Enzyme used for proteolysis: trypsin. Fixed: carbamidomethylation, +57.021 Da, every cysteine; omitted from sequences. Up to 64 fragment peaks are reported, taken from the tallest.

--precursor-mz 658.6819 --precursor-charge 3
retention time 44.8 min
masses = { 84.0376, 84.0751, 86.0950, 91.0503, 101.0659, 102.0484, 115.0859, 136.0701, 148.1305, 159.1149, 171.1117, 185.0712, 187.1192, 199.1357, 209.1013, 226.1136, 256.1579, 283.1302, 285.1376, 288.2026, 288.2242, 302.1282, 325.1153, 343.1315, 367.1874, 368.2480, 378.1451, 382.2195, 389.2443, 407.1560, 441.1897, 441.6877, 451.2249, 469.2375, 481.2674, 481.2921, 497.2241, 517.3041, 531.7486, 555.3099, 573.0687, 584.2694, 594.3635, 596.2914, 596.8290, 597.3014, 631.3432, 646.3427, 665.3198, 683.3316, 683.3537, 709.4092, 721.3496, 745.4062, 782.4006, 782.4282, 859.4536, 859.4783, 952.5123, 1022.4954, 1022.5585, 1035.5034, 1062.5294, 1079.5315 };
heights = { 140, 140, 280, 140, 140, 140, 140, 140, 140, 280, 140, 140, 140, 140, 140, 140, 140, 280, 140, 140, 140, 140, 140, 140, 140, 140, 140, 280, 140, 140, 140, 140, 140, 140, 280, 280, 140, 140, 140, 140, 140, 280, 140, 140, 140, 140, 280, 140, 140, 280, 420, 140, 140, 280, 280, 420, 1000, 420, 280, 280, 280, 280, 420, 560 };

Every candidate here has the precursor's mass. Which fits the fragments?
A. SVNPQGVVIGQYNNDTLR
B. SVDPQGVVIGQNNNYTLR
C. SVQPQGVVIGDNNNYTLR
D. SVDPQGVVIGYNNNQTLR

D; SVDPQGVVIGYNNNQTLR. b and y ions matched: 3 for A, 9 for B, 3 for C and 13 for D.

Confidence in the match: firm
Labelled peaks: [(86.0950, "imm L/I"), (159.1149, "a2"), (288.2026, "y2"), (389.2443, "y3"), (517.3041, "y4"), (531.7486, "y9-NH3^2+"), (584.2694, "b6"), (594.3635, "int PQGVVI"), (631.3432, "y5"), (646.3427, "y11^2+"), (665.3198, "b7-H2O"), (683.3316, "b7"), (745.4062, "y6"), (782.4006, "b8"), (859.4536, "y7"), (952.5123, "b10"), (1022.4954, "y8"), (1079.5315, "y9")]